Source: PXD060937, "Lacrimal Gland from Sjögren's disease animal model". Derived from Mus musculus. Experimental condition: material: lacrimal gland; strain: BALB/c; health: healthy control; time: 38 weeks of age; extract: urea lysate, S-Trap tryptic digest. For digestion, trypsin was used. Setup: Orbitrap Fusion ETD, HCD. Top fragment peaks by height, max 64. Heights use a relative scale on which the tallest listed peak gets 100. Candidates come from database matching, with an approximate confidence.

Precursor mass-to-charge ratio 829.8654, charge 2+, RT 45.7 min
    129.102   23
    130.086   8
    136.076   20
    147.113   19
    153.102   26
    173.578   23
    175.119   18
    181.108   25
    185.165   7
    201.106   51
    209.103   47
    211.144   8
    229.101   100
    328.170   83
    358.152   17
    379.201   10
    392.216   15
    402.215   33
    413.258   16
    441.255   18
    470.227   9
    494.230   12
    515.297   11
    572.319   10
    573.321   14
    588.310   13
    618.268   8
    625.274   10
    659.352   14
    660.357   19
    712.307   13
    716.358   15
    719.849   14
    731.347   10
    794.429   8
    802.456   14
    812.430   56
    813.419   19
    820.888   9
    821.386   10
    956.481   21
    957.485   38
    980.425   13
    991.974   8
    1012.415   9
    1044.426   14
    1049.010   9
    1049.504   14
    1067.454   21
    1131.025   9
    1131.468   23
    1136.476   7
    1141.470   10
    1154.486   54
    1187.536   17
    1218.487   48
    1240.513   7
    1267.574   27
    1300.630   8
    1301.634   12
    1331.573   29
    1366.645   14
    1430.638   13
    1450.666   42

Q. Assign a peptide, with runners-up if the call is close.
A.
1. PMVISSGM(ox)QSMDTMK (prob. 0.99)

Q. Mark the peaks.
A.
y1-H2O	129.102
y1-NH3	130.086
y1	147.113
a2	201.106
b2	229.101
b3	328.170
y3	379.201
a4	413.258
b4	441.255
y4	494.230
y5	625.274
y6	712.307
y9-CH4SO	980.425
y9	1044.426
y10-CH4SO	1067.454
y10	1131.468
y11-CH4SO	1154.486
y11	1218.487
y12-CH4SO	1267.574
y12	1331.573
y13-CH4SO	1366.645
y13	1430.638

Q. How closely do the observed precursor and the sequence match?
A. Calculation gives m/z 829.8665, hence an error of -1.3 ppm.

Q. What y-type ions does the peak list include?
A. y1, y3, y4, y5, y6, y9, y10, y11, y12 and y13.

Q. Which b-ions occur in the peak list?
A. b2, b3 and b4.

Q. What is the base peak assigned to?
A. m/z 229.101 is due to b2, that is, the first 2 residues (PM), charge 1+.